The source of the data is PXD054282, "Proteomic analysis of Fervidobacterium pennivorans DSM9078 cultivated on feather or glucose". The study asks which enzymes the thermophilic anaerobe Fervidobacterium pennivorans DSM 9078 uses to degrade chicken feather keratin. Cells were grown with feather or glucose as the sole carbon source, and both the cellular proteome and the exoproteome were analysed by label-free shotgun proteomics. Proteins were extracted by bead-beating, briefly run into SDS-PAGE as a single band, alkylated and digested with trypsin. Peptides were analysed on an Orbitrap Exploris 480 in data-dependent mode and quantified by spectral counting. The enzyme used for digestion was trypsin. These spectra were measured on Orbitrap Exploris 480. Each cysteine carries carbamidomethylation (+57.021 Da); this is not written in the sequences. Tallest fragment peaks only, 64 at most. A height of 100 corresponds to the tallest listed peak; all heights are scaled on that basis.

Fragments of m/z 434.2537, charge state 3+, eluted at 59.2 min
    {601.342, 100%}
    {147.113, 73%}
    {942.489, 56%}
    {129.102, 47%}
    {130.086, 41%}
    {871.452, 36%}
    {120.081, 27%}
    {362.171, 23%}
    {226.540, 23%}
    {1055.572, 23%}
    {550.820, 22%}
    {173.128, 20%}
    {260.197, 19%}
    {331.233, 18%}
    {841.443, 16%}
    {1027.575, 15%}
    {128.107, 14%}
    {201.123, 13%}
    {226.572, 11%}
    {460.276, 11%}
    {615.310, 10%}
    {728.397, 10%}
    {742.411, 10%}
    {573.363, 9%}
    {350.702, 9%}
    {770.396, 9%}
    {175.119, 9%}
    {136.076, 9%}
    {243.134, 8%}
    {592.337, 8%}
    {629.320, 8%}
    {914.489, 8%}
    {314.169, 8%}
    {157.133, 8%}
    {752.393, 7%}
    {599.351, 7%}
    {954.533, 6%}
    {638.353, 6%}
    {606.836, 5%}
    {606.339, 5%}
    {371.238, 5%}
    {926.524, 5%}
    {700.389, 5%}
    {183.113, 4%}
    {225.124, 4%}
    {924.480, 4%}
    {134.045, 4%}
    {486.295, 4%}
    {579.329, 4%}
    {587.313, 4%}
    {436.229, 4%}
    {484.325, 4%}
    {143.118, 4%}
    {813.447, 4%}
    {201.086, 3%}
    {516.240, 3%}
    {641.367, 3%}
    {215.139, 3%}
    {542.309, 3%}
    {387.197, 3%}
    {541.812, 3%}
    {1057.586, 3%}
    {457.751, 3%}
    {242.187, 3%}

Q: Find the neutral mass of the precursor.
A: Result 1299.739 Da; calc: (m/z − 1.00728) × 3.

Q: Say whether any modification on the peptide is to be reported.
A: No, nothing to report.

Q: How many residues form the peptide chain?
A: 11 amino acid residues.

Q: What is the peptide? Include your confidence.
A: VTEREILEAIK
Match probability: 0.99
Alternatives: -

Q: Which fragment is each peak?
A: 129.102 (y1-H2O); 130.086 (y1-NH3); 147.113 (y1); 173.128 (a2); 183.113 (b2-H2O); 201.086 (internal-EA); 201.123 (b2); 215.139 (internal-EI-CO); 225.124 (internal-EI-H2O); 242.187 (y2-H2O); 243.134 (internal-EI); 260.197 (y2); 314.169 (internal-LEA); 331.233 (y3); 387.197 (internal-TER); 460.276 (y4); 486.295 (y8 2+); 516.240 (internal-TERE); 541.812 (y9-H2O 2+); 542.309 (y9-NH3 2+); 550.820 (y9 2+); 573.363 (y5); 587.313 (a5); 592.337 (y10-H2O 2+); 601.342 (y10 2+); 615.310 (b5); 728.397 (b6)

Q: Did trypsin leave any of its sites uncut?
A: n = 1; after R4.